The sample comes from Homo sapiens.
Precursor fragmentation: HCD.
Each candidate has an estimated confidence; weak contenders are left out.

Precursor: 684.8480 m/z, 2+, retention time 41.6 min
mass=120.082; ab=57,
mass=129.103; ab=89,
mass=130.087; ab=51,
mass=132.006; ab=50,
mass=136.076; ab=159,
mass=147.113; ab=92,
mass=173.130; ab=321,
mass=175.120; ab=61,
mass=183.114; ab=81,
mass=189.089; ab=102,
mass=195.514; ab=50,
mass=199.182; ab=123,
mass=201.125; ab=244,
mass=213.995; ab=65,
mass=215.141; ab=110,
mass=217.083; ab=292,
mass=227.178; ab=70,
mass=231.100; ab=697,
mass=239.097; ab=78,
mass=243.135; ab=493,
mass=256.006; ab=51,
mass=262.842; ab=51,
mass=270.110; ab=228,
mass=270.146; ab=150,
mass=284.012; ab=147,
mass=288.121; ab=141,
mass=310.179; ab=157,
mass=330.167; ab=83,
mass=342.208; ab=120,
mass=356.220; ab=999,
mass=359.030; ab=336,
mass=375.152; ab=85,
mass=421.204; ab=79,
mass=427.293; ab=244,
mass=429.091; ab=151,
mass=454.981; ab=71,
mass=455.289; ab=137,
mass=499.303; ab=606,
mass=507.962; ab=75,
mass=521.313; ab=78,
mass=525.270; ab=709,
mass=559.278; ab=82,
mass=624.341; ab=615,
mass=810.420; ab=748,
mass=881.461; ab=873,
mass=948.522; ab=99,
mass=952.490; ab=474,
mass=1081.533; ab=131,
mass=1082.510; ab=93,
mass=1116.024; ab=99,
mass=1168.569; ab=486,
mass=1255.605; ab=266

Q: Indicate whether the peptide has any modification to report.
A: None.

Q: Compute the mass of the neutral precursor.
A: The m/z less the proton mass (1.00728), all multiplied by 2, is 1367.681 Da.

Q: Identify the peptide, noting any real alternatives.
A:
  LSSEAAWVSQYK, probability 0.99

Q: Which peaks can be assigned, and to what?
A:
m/z 129.103: y1-18
m/z 130.087: y1-17
m/z 136.076: Y immonium
m/z 147.113: y1
m/z 173.130: a2
m/z 183.114: b2-18
m/z 189.089: int(SE-28)
m/z 201.125: b2
m/z 217.083: int(SE)
m/z 270.110: int(SEA-18)
m/z 270.146: b3-18
m/z 288.121: int(SEA)
m/z 310.179: y2
m/z 375.152: int(SSEA)
m/z 525.270: y4
m/z 559.278: b6
m/z 624.341: y5
m/z 810.420: y6
m/z 881.461: y7
m/z 952.490: y8
m/z 1081.533: y9
m/z 1168.569: y10
m/z 1255.605: y11

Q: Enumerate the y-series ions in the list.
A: y1, y2, y4, y5, y6, y7, y8, y9, y10 and y11.

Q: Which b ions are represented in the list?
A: b2 and b6.

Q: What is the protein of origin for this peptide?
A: RAD50-interacting protein 1 (RINT1, Q6NUQ1), residues 454 to 465.

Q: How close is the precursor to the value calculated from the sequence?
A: A theoretical m/z of 684.8433 puts the error at +6.8 ppm.